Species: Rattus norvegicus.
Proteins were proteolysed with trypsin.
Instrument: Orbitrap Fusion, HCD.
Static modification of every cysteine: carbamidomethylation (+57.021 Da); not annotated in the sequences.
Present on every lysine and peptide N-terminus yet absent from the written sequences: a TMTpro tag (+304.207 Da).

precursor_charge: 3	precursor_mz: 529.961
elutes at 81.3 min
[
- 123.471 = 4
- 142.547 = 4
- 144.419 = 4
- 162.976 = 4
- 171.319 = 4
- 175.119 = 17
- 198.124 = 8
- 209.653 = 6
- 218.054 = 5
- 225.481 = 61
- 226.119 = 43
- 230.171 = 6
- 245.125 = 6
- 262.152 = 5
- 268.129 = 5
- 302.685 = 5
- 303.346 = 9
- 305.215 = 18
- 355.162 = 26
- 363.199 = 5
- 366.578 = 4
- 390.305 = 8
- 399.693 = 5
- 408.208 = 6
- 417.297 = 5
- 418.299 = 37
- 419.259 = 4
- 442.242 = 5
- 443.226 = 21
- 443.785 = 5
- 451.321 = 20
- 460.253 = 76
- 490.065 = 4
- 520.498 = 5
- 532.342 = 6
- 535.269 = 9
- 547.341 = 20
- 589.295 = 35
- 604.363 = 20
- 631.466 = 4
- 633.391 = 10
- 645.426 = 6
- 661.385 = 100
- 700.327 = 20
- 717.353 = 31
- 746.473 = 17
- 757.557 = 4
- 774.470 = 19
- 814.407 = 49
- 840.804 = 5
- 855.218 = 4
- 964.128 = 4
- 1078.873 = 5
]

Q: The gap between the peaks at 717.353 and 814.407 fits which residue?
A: The residue mass of proline (P) is 97.053, which matches the gap of 97.054.

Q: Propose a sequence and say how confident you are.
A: LEGGLPQEPTSR (99%)

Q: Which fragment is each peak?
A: y1 (175.119), int(PQ-CO) (198.124), int(PQ) (226.119), y2-NH3 (245.125), y2 (262.152), whole tag (305.215), int(PQE) (355.162), y3 (363.199), a1 (390.305), b1 (418.299), y4-H2O (442.242), y4-NH3 (443.226), y4 (460.253), b2 (547.341), y5 (589.295), b3 (604.363), a4 (633.391), b4 (661.385), y6-NH3 (700.327), y6 (717.353), a5 (746.473), b5 (774.470), y7 (814.407)

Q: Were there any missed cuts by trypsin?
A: No site was missed.

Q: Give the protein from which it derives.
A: Alpha-adducin (Add1, Q63028), residues 618 to 629.

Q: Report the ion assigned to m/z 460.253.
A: Assignment for m/z 460.253: y4, i.e. the last 4 residues (PTSR), charge 1+.

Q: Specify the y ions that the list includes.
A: y1, y2, y3, y4, y5, y6 and y7.